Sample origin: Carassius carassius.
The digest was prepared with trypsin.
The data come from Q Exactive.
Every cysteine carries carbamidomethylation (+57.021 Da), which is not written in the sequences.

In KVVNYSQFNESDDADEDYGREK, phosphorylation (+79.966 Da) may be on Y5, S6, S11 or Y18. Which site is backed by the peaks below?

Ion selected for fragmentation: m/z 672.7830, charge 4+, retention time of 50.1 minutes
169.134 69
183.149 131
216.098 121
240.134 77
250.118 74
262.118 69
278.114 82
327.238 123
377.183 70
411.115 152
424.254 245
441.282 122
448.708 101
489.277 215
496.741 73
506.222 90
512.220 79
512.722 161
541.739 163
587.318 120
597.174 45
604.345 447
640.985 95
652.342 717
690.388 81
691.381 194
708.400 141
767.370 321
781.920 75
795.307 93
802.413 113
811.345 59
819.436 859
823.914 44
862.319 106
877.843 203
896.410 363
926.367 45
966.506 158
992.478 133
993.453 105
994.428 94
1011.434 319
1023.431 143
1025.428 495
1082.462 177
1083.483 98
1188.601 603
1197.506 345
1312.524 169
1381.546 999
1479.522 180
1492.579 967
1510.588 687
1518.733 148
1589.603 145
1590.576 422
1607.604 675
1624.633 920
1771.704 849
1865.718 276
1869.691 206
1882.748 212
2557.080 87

So it is S11: KVVNYSQFNES[+79.9663]DDADEDYGREK. Ion(s) b6 at 691.381, b7 at 819.436 and y15 at 1869.691: match for S11, no match for S6. b5 at 604.345, b7 at 819.436 and y15 at 1869.691 will fit S11 but will not fit Y5. Ion(s) y5 at 652.342, y7 at 896.410 and y10 at 1197.506: match for S11, no match for Y18.

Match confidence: secure
Peak labels:
| m/z | ion |
|---|---|
| 216.098 | SQ internal |
| 250.118 | NY-CO internal |
| 262.118 | FN internal |
| 278.114 | NY internal |
| 327.238 | b3 |
| 377.183 | VNY internal |
| 424.254 | b4-NH3 |
| 441.282 | b4 |
| 448.708 | y7 2+ |
| 489.277 | y4 |
| 506.222 | y8 2+ |
| 541.739 | y9 2+ |
| 587.318 | b5-NH3 |
| 604.345 | b5 |
| 652.342 | y5 |
| 691.381 | b6 |
| 767.370 | y6 |
| 795.307 | b13-NH3 2+ |
| 802.413 | b7-NH3 |
| 819.436 | b7 |
| 896.410 | y7 |
| 966.506 | b8 |
| 1011.434 | y8 |
| 1082.462 | y9 |
| 1197.506 | y10 |
| 1312.524 | y11 |
| 1381.546 | y12-H3PO4 |
| 1479.522 | y12 |
| 1510.588 | y13-H3PO4 |
| 1589.603 | b13-NH3 |
| 1590.576 | y13-H2O |
| 1624.633 | y14-H3PO4 |
| 1771.704 | y15-H3PO4 |
| 1869.691 | y15 |